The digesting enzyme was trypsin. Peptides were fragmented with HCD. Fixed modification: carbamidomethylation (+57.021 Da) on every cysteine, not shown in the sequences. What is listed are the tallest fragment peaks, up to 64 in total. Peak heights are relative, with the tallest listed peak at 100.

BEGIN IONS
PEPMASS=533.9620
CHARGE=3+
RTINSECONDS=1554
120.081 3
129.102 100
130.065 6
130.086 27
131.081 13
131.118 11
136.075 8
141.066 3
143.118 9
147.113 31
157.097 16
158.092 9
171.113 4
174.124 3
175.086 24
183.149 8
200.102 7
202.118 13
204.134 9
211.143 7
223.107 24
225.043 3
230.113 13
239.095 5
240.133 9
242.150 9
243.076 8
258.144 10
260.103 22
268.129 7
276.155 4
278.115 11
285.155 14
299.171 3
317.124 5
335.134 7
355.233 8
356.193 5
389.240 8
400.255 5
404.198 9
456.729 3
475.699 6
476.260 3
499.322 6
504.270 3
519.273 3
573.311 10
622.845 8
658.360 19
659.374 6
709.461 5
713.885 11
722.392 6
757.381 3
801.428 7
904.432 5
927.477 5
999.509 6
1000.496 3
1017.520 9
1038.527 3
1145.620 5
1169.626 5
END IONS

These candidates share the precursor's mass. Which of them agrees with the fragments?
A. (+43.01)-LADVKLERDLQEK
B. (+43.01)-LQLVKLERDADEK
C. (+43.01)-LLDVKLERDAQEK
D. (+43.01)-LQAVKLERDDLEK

Which one? D, (+43.01)-LQAVKLERDDLEK.

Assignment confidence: very strong
Peak labels: a1 = 129.102; y1-NH3 = 130.086; internal AV-CO = 143.118; y1 = 147.113; b1 = 157.097; internal AV = 171.113; internal QA = 200.102; y2-H2O = 258.144; b2-NH3 = 268.129; y2 = 276.155; b2 = 285.155; internal QAV = 299.171; b3 = 356.193; y3 = 389.240; y4 = 504.270; y9^2 = 573.311; y10^2 = 622.845; y11^2 = 658.360; y12-NH3^2 = 713.885; y12^2 = 722.392; y6-H2O = 757.381; y7 = 904.432; y8-H2O = 999.509; y8-NH3 = 1000.496; y8 = 1017.520; y9 = 1145.620